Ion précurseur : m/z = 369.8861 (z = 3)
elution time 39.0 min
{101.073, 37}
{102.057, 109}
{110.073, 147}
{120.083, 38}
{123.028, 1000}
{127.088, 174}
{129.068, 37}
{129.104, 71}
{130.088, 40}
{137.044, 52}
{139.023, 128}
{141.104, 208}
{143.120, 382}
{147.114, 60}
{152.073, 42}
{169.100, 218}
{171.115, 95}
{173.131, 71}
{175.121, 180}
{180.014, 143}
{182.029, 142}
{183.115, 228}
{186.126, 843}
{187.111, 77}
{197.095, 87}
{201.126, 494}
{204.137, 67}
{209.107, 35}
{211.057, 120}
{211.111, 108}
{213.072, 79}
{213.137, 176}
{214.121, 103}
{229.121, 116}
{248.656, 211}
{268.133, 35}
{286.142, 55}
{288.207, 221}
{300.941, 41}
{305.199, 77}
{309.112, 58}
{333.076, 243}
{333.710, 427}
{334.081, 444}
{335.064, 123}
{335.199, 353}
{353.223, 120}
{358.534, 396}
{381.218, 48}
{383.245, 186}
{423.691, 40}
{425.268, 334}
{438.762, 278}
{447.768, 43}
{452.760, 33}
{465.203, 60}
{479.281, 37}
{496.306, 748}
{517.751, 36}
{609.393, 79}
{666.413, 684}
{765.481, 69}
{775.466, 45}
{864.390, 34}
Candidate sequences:
* NVEVGIAHIR: secure
PTMs: none
Chemical formula: C48H82N16O14
Precursor error: +15.2 ppm
Share of listed intensity explained: 55%
Backbone bonds with an ion: 8 of 9
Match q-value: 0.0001
Protein match: Small ribosomal subunit protein uS11 (rpsK, A0AAW9K0P6)
Taxon: Carnobacterium maltaromaticum
Measured neutral mass: 1106.636 Da
Order not shown by the fragments: N1-V2
Identified fragments: 102.057: Imm-E | 110.073: Imm-H | 143.120: int(GI-CO) | 171.115: int(GI) | 175.121: y1 | 186.126: a2 | 197.095: b2-NH3 | 201.126: int(VE-CO) | 209.107: int(AH) | 211.111: int(VE-H2O) | 213.137: y3^2 | 214.121: b2 | 229.121: int(VE) | 248.656: y4^2 | 268.133: int(EVG-H2O) | 286.142: int(EVG) | 288.207: y2 | 305.199: y5^2 | 333.710: y6^2 | 383.245: y7^2 | 425.268: y3 | 438.762: y8-H2O^2 | 447.768: y8^2 | 479.281: y4-NH3 | 496.306: y4 | 609.393: y5 | 666.413: y6 | 765.481: y7

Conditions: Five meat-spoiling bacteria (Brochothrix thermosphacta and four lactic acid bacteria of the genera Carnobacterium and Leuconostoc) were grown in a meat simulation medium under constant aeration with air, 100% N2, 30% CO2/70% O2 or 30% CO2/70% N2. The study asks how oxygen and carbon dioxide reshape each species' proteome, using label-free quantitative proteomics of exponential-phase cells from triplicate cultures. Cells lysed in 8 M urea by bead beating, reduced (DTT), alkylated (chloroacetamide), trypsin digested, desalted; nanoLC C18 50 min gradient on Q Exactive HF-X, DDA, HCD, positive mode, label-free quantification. Sample details: material: bacterial cells; medium: meat simulation medium; time: exponential growth phase. Digestion: trypsin. MS/MS on Q Exactive HF-X, fragmentation by HCD.